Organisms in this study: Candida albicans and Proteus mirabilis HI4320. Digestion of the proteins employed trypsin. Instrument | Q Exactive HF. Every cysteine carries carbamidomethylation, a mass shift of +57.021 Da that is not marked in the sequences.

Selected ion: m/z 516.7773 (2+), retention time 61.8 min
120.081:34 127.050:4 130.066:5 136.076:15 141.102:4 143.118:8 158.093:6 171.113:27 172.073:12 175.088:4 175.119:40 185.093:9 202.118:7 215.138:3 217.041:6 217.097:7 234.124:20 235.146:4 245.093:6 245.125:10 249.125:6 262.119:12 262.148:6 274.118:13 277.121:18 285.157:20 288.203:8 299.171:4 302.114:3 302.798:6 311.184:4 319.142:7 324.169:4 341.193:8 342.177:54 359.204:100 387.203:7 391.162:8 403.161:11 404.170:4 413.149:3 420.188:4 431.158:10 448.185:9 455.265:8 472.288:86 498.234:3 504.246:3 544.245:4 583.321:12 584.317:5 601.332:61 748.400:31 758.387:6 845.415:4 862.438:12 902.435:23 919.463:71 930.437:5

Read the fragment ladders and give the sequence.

Given a precursor m/z of 516.7773 and a charge of 2+, the neutral mass equals 1031.540 Da.

y series, read from the C-terminus, starting from water plus a proton (19.018):
y1 175.119: +156.101 = R
y2 262.148: +87.029 = S
y3 359.204: +97.056 = P
y4 472.288: +113.084 = L/I
y5 601.332: +129.044 = E
y6 748.400: +147.068 = F
y7 862.438: +114.038 = N
y8 919.463: +57.025 = G
Remainder from the last y ion to MH+: 113.08 = L/I

b series (read from the N-terminus; start 1.007, a proton):
b2 171.113: +170.106 = a mass that would fit A + V, or G + L/I
b3 285.157: +114.044 = N

IGNFEIPSR is the matched peptide, and its calculated mass is 1031.540 Da. Caveat: nothing in these steps tells L from I.

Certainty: 0.99
Fragment annotation: 359.204: y(3); 472.288: y(4); 919.463: y(8); 601.332: y(5); 342.177: y(3)-NH3; 175.119: y(1); 120.081: imm(F); 748.400: y(6); 171.113: b(2); 902.435: y(8)-NH3; 234.124: int NF-CO; 285.157: b(3); 277.121: int FE; 172.073: int GN; 583.321: y(5)-H2O; 262.119: int NF; 862.438: y(7); 245.125: y(2)-NH3; 185.093: int PS; 448.185: int GNFE; 341.193: y(3)-H2O; 143.118: a(2); 391.162: int NFE; 455.265: y(4)-NH3; 319.142: int GNF; 158.093: y(1)-NH3; 249.125: int FE-CO; 262.148: y(2); 845.415: y(7)-NH3; 544.245: b(5)-NH3; 504.246: int NFEI